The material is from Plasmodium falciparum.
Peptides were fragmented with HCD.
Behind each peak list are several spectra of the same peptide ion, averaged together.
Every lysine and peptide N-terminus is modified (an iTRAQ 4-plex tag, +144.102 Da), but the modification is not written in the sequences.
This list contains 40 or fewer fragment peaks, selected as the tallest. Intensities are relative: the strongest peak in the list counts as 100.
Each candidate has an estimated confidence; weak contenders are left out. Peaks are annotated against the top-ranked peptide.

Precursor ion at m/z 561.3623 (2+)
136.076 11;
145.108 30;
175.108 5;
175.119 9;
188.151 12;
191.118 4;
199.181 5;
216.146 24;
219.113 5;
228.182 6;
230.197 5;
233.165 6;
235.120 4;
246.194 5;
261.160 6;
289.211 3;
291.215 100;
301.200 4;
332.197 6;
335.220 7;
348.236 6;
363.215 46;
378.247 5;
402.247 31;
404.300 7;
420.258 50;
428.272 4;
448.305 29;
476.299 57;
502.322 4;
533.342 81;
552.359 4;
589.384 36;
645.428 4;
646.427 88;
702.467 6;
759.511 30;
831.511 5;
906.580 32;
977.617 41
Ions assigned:
y1+ +K	291.215
y2+ +E	420.258
y3+ +L	533.342
y4+ +L	646.427
y5+ +I	759.511
y6+ +F	906.580
b1+ +A	216.146
b2+ +F	363.215
b3+ +I	476.299
b4+ +L	589.384
b5+ +L	702.467
b6+ +E	831.511
y2-H2O+	402.247
a1+	188.151
a2+	335.220
a3+	448.305
p-H2O++	552.359
int. FI-CO	233.165
int. FI	261.160
cleaved tag	145.108
Best match: AFILLEK (prob. 99%)
Chemical formula: C49[13C]6H92N10[15N]2O12
Matched intensity: 83%
Residues the ladder does not order: none